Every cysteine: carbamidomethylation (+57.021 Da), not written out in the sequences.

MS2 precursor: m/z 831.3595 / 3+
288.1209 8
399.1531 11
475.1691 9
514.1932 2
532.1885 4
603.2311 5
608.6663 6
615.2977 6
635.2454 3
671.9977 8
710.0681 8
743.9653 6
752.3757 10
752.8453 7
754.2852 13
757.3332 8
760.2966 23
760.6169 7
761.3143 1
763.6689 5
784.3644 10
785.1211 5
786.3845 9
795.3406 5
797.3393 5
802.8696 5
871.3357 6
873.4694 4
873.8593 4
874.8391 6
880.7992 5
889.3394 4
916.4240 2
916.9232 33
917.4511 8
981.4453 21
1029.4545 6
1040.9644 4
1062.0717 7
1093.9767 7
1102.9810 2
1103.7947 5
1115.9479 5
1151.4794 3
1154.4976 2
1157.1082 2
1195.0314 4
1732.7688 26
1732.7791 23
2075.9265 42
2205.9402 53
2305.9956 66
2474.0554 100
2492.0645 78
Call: DATEDEVEVEEEEDEKEDKPK (confidence 90%)
PTMs: none
Formula: C101H158N24O49
Matched intensity: 43%
Observed mass: 2491.057 Da
Labelled peaks:
m/z 873.4694: y7
m/z 752.8453: y12++
m/z 1732.7791: y14
m/z 916.4240: y15++
m/z 2075.9265: y17
m/z 1102.9810: y18++
m/z 2305.9956: y19
m/z 288.1209: b3
m/z 532.1885: b5
m/z 760.2966: b7
m/z 889.3394: b8
m/z 1029.4545: y17-H2O++
m/z 1093.9767: y18-H2O++
m/z 399.1531: b4-H2O
m/z 871.3357: b8-H2O
m/z 1115.9479: b19-H2O++
m/z 2492.0645: parent
m/z 475.1691: internal TEDE

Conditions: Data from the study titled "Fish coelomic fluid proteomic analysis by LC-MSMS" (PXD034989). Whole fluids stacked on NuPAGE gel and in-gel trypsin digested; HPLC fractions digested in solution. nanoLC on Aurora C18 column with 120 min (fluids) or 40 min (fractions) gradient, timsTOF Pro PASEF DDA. Enzyme: trypsin. The data come from timsTOF Pro.